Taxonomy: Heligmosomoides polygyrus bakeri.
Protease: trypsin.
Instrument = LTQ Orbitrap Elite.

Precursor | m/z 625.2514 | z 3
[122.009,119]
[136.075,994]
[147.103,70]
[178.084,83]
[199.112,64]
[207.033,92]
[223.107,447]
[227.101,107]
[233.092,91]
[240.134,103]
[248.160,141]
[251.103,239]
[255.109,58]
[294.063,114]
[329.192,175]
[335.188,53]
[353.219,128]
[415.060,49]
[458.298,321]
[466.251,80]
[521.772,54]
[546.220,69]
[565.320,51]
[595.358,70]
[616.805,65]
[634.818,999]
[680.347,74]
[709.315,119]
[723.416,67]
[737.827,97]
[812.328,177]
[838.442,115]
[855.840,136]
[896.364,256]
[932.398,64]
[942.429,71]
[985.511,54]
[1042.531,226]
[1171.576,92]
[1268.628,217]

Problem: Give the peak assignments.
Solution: y2 +TK at 248.160, y4 +PI at 458.298, y5 +H at 595.358, y6 +Q at 723.416, y7 +D at 838.442, y8 +F at 985.511, y9 +G at 1042.531, y9++ at 521.772, y10 +E at 1171.576, y11 +P at 1268.628, y11++ at 634.818, y12++ +C(+45.99) at 709.315, y13++ +G at 737.827, y14++ +C(+45.99) at 812.328, y15++ +S at 855.840, b2 +YS at 251.103, b2-H2O at 233.092, a2 at 223.107, internal PE at 227.101, internal PEGFD at 546.220, immonium Y at 136.075

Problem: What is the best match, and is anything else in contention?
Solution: YSC(+45.99)GC(+45.99)PEGFDQHPITK
Estimated confidence: 99%

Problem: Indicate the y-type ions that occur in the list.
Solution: y2, y4, y5, y6, y7, y8, y9, y10, y11, y12, y13, y14 and y15.

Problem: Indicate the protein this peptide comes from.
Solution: VWFA domain-containing protein (A0A183FQQ6), residues 371 to 386 (not unique: other genes encoding it, 1).